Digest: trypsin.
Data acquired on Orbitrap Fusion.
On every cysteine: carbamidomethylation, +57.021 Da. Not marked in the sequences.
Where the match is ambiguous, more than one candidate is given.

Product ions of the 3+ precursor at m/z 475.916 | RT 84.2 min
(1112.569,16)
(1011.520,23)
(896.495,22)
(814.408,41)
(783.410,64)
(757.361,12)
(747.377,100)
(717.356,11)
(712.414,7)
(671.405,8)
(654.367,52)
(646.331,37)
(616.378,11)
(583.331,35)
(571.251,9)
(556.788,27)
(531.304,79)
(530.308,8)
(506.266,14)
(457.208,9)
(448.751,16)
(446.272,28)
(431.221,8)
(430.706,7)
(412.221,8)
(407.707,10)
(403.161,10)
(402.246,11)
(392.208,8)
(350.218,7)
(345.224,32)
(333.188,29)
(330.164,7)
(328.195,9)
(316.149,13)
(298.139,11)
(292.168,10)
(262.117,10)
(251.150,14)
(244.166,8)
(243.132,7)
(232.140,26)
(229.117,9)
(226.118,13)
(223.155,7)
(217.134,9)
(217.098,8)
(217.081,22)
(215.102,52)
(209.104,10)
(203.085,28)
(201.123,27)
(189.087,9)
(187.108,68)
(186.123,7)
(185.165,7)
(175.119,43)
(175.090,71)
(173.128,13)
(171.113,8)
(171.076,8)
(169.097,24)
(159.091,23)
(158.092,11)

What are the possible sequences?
{"VDVTDIEAHLGTR": 0.99}

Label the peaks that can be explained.
  187.108 a2
  783.410 y7
  215.102 b2
  654.367 y6
  175.119 y1
  583.331 y5
  333.188 y3
  446.272 y4
  556.788 y10(2+)
  1011.520 y9
  896.495 y8
  448.751 y8(2+)
  1112.569 y10
  506.266 y9(2+)
  316.149 internal-DVT
  158.092 y1-NH3
  298.139 internal-DVT-H2O
  292.168 y5(2+)
  392.208 y7(2+)
  330.164 internal-TDI

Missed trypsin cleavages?
Zero.

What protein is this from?
Probable nicotinate-nucleotide adenylyltransferase (nadD, Q5LW93, Ruegeria pomeroyi), residues 78 to 90.

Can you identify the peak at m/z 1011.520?
Peak at m/z 1011.520, assigned y9: the last 9 residues (DIEAHLGTR), charge 1+.